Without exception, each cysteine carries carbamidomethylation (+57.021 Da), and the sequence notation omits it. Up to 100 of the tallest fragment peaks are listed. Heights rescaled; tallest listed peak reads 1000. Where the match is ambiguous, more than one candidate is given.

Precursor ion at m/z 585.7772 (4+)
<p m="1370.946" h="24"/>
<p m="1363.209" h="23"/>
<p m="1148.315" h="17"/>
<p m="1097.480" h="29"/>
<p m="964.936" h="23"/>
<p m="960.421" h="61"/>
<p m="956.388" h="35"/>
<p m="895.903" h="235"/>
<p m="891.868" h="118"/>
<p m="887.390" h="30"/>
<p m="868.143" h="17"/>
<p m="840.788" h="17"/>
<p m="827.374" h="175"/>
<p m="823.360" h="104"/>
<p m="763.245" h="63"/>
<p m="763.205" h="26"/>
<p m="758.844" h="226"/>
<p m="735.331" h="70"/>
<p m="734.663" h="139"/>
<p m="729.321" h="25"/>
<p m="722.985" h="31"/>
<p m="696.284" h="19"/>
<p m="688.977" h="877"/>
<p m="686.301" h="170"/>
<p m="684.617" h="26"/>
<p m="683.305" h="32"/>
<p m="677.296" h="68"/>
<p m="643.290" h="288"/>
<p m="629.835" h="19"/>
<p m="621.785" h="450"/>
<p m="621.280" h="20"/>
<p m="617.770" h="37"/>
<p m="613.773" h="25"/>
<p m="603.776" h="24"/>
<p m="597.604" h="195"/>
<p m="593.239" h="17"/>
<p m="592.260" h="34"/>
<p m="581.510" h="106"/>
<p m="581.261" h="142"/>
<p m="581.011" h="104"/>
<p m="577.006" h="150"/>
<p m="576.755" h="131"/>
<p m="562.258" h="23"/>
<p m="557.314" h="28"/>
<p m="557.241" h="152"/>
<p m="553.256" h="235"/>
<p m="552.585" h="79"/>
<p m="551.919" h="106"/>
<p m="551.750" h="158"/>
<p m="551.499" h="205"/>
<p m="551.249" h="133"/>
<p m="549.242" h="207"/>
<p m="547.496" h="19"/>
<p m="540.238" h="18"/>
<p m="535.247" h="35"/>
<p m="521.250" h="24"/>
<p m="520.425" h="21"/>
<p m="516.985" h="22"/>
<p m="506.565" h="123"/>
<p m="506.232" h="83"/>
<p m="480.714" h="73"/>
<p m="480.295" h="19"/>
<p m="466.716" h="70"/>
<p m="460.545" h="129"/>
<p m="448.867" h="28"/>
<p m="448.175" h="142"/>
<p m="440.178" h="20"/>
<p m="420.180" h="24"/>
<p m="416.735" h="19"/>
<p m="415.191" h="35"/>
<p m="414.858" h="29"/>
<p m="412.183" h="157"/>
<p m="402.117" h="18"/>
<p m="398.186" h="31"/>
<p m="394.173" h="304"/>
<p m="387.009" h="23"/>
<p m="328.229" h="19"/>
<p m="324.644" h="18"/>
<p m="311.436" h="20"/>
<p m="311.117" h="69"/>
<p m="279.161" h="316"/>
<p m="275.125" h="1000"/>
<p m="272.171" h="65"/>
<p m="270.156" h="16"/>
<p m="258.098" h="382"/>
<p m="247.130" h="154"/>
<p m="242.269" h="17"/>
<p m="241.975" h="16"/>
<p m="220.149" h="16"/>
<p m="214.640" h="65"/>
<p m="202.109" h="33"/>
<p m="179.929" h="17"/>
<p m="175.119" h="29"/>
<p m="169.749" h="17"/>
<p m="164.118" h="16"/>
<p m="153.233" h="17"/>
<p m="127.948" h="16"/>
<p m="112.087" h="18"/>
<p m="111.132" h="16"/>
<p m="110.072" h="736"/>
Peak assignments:
y1 +R: 175.119
y3++ +PR: 214.640
b2 +HH: 275.125
b3 +H: 412.183
b4 +H: 549.242
b5 +H: 686.301
b6 +H: 823.360
b7 +H: 960.421
b7++: 480.714
b8 +H: 1097.480
b3-H2O: 394.173
b8-H2O++: 540.238
a2: 247.130
a4: 521.250
Imm-H: 110.072
Imm-R-NH3: 112.087
Proposed sequence: HHHHHHHHYHFSHGSPRR (prob. 99%)
Chemical formula: C103H134N44O22; Error: +3.3 ppm; Explained intensity: 31%; Taxon: Homo sapiens; Observed mass: 2339.080 Da

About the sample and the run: The biological source of the sample is Homo sapiens. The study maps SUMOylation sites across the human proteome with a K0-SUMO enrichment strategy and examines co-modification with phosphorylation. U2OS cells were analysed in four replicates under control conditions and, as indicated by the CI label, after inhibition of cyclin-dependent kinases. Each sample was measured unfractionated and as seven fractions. Fragmentation used: HCD.